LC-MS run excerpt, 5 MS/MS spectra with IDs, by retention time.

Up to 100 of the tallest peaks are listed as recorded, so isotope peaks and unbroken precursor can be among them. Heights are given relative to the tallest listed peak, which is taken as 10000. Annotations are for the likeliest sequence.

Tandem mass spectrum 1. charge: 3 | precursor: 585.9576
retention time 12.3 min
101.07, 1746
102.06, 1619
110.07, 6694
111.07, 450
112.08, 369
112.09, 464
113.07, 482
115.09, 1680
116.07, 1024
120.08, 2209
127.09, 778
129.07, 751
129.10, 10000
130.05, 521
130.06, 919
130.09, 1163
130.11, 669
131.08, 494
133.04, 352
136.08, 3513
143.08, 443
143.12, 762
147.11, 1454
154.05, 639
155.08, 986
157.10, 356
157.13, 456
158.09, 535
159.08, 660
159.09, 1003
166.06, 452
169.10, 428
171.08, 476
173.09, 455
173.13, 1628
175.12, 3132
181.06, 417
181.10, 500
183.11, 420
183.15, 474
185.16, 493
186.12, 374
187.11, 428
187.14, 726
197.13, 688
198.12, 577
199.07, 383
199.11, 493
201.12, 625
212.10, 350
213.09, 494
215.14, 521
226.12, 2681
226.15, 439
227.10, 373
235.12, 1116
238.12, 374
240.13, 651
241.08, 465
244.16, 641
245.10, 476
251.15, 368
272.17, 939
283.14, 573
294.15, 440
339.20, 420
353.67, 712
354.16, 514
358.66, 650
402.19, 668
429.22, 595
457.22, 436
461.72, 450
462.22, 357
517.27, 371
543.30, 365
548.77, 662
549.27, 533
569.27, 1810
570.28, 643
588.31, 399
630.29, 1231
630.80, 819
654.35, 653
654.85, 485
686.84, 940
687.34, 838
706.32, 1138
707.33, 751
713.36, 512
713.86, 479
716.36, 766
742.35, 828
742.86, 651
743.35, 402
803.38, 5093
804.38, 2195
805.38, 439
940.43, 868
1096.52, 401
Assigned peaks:
175.12: y1
569.27: y5
706.32: y6
353.67: y6++
803.38: y7
402.19: y7++
940.43: y8
1096.52: y10
548.77: y10++
630.29: y11++
686.84: y12++
159.08: b2
158.09: y1-NH3
461.72: y8-H2O++
742.35: y13-NH3++
238.12: b3-H2O
131.08: a2
283.14: int. GPQ
294.15: int. GVH
339.20: int. PQL
457.22: int. YGVH
101.07: Imm-Q
110.07: Imm-H
112.09: Imm-R-NH3
136.08: Imm-Y
111.07: Imm-H isotope
462.22: y8-H2O++ isotope
549.27: y10++ isotope
630.80: y11++ isotope
687.34: y12++ isotope
707.33: y6 isotope
742.86: y13-NH3++ isotope
743.35: y13-NH3++ 2nd isotope
804.38: y7 isotope
805.38: y7 2nd isotope
Likeliest peptide: TGPQLYGVHPHGSYSR (very high)

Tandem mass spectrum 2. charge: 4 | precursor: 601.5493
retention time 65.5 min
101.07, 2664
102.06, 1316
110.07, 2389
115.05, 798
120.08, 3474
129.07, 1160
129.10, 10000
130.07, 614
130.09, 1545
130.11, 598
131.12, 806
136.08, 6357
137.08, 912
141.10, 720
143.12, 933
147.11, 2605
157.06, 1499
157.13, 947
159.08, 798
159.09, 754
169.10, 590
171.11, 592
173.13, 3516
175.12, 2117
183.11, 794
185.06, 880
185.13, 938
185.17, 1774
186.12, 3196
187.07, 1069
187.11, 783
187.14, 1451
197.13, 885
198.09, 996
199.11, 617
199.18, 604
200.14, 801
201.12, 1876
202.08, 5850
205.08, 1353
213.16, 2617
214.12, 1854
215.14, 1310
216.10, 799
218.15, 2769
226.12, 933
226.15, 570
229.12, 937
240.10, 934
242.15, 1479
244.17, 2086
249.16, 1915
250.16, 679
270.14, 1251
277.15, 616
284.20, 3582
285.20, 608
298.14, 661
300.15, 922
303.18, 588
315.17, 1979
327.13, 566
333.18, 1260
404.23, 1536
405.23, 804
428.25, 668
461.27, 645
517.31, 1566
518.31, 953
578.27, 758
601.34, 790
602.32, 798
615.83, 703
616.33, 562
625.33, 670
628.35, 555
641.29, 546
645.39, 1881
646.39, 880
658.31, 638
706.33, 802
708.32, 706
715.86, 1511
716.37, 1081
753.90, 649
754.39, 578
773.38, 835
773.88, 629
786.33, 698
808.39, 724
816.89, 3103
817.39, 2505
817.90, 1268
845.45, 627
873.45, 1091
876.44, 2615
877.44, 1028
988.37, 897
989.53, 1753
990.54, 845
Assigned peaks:
147.11: y1
218.15: y2
333.18: y3
461.27: y4
645.39: y6
615.83: y11++
715.86: y13++
773.38: y14++
816.89: y15++
873.45: y16++
202.08: b2
315.17: b3
658.31: b6
129.10: y1-H2O
130.09: y1-NH3
200.14: y2-H2O
201.12: y2-NH3
808.39: y15-NH3++
185.06: b2-NH3
298.14: b3-NH3
641.29: b6-NH3
300.15: int. N[+0.9840]AL
101.07: Imm-Q
102.06: Imm-E
130.11: y1-H2O isotope
616.33: y11++ isotope
646.39: y6 isotope
716.37: y13++ isotope
773.88: y14++ isotope
817.39: y15++ isotope
817.90: y15++ 2nd isotope
Likeliest peptide: SNLQQSISDAEQRGEN[+0.9840]ALKDAK (high); else SNLQQSISDAEQ[+0.9840]RGENALKDAK (very low)

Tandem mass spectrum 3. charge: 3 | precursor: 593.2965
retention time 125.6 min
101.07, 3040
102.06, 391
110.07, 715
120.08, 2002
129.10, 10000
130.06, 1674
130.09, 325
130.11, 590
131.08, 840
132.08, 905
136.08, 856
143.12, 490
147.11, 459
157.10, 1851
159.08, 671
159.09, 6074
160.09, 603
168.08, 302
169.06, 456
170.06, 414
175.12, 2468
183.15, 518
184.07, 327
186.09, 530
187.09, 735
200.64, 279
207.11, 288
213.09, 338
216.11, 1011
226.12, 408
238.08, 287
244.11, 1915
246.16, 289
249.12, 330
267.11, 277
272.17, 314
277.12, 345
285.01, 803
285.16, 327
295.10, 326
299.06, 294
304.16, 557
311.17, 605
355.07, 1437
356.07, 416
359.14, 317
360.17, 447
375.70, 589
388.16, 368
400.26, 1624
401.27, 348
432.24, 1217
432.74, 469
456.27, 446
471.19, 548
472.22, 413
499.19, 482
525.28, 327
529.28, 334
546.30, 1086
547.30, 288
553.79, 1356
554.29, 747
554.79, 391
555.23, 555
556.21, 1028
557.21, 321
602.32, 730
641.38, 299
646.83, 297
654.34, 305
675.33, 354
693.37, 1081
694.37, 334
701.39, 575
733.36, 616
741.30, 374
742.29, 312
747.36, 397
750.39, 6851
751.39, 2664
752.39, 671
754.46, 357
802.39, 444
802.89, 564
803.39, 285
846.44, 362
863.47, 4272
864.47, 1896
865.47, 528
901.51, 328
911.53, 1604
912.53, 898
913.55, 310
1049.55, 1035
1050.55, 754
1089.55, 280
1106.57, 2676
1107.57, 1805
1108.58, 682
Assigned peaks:
175.12: y1
304.16: y2
546.30: y4
693.37: y5
750.39: y6
375.70: y6++
863.47: y7
432.24: y7++
1049.55: y8
525.28: y8++
1106.57: y9
553.79: y9++
646.83: y10++
675.33: y11++
747.36: y13++
157.10: b2
285.16: b3
802.39: b15++
529.28: y4-NH3
733.36: y6-NH3
846.44: y7-NH3
1089.55: y9-NH3
129.10: a2
186.09: int. QG
216.11: int. GW-CO
244.11: int. GW
388.16: int. GSGW
101.07: Imm-Q
102.06: Imm-E
120.08: Imm-F
159.09: Imm-W
130.11: a2 isotope
160.09: Imm-W isotope
547.30: y4 isotope
554.29: y9++ isotope
554.79: y9++ 2nd isotope
694.37: y5 isotope
751.39: y6 isotope
752.39: y6 2nd isotope
802.89: b15++ isotope
803.39: b15++ 2nd isotope
864.47: y7 isotope
865.47: y7 2nd isotope
1050.55: y8 isotope
1107.57: y9 isotope
1108.58: y9 2nd isotope
Likeliest peptide: GVQGSGWGWLGFNKER (very high)

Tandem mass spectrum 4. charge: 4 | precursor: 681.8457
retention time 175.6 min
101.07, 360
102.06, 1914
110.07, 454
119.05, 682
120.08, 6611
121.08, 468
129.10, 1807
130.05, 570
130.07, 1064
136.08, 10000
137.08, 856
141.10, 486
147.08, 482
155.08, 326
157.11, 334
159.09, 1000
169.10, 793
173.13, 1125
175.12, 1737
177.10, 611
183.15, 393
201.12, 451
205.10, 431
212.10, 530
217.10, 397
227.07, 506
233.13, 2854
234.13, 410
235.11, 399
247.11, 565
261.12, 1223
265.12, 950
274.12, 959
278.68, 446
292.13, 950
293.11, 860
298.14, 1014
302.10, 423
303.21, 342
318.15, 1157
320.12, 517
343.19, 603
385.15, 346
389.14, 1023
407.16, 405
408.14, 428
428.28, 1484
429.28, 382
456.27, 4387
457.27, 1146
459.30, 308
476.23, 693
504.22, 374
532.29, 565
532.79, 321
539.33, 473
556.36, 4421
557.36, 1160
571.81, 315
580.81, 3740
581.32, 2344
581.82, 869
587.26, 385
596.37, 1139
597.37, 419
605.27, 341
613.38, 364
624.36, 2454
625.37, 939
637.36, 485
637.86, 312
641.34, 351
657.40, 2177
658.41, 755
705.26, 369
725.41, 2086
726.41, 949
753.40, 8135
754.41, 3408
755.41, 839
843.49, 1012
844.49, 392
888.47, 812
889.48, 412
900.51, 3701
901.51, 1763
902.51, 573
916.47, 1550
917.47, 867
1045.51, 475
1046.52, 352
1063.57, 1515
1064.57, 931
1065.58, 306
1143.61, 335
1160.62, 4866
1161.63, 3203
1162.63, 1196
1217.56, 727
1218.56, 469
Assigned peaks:
175.12: y1
303.21: y2
459.30: y4
556.36: y5
278.68: y5++
657.40: y6
843.49: y7
900.51: y8
1063.57: y9
532.29: y9++
1160.62: y10
580.81: y10++
637.36: y11++
343.19: b2
456.27: b3
624.36: b5
753.40: b6
916.47: b7
1045.51: b8
1217.56: b10
157.11: y1-H2O
539.33: y5-NH3
1143.61: y10-NH3
571.81: y10-H2O++
428.28: a3
596.37: a5
725.41: a6
888.47: a7
141.10: int. PA-CO
155.08: int. PG
169.10: int. PA
173.13: int. SL-CO
177.10: int. GF-CO
201.12: int. SL
205.10: int. GF
217.10: int. FS-H2O
233.13: int. PY-CO
235.11: int. FS
261.12: int. PY
265.12: int. EY-CO
274.12: int. GFS-H2O
292.13: int. GFS
293.11: int. EY
298.14: int. PAE
302.10: int. EDG
318.15: int. PYG
320.12: int. DGF
407.16: int. DGFS
408.14: int. YED
504.22: int. PYGW
605.27: int. PYGWT
102.06: Imm-E
120.08: Imm-F
136.08: Imm-Y
159.09: Imm-W
121.08: Imm-F isotope
137.08: Imm-Y isotope
234.13: int. PY-CO isotope
429.28: a3 isotope
457.27: b3 isotope
532.79: y9++ isotope
557.36: y5 isotope
581.32: y10++ isotope
581.82: y10++ 2nd isotope
597.37: a5 isotope
625.37: b5 isotope
637.86: y11++ isotope
658.41: y6 isotope
726.41: a6 isotope
754.41: b6 isotope
755.41: b6 2nd isotope
844.49: y7 isotope
889.48: a7 isotope
901.51: y8 isotope
902.51: y8 2nd isotope
917.47: b7 isotope
1046.52: b8 isotope
1064.57: y9 isotope
1065.58: y9 2nd isotope
1161.63: y10 isotope
1162.63: y10 2nd isotope
1218.56: b10 isotope
Likeliest peptide: RWLPAEYEDGFSLPYGWTPGVKR (very high)

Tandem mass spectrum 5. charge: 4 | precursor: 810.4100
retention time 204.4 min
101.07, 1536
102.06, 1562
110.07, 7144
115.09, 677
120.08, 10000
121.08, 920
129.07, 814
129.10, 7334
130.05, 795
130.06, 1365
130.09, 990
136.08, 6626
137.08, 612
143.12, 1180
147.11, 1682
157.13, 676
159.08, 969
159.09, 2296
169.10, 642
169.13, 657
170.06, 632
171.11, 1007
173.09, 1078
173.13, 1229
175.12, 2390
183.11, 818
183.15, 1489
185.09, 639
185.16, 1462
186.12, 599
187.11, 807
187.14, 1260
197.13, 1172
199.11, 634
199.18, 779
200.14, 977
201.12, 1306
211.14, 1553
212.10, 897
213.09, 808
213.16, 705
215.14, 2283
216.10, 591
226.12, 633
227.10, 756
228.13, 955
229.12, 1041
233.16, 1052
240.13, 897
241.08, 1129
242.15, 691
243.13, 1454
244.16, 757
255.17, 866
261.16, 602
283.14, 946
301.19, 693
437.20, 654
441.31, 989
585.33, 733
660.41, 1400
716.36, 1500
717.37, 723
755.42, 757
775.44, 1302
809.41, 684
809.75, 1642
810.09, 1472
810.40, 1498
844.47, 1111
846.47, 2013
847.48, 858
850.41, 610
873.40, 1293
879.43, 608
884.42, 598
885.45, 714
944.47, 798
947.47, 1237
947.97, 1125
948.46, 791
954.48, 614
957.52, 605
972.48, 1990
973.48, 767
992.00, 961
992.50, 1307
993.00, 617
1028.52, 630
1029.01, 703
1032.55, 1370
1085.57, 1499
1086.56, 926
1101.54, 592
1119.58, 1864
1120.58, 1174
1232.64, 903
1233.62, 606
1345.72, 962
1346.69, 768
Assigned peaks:
175.12: y1
660.41: y6
775.44: y7
846.47: y8
1032.55: y9
1119.58: y10
850.41: y16++
947.47: y18++
216.10: b3
873.40: b9
437.20: b9++
972.48: b10
1085.57: b11
1232.64: b12
1345.72: b13
992.00: b20++
186.12: y3-H2O++
954.48: b10-H2O
228.13: int. GLG
242.15: int. AAV
102.06: Imm-E
110.07: Imm-H
120.08: Imm-F
159.09: Imm-W
121.08: Imm-F isotope
847.48: y8 isotope
947.97: y18++ isotope
948.46: y18++ 2nd isotope
973.48: b10 isotope
992.50: b20++ isotope
993.00: b20++ 2nd isotope
1086.56: b11 isotope
1120.58: y10 isotope
Likeliest peptide: SGAERETAAVIFLHGLGDTGHSWADALSTIR (very high)

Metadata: This sample is of Homo sapiens origin. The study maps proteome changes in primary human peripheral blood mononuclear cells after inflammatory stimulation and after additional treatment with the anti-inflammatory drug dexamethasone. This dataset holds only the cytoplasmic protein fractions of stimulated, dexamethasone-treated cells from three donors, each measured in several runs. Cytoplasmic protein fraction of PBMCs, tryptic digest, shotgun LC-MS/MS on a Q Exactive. Conditions of this sample: material: peripheral blood mononuclear cells; treatment: inflammatory stimulation plus dexamethasone; extract: cytoplasmic proteins. Ion dissociation was performed by HCD.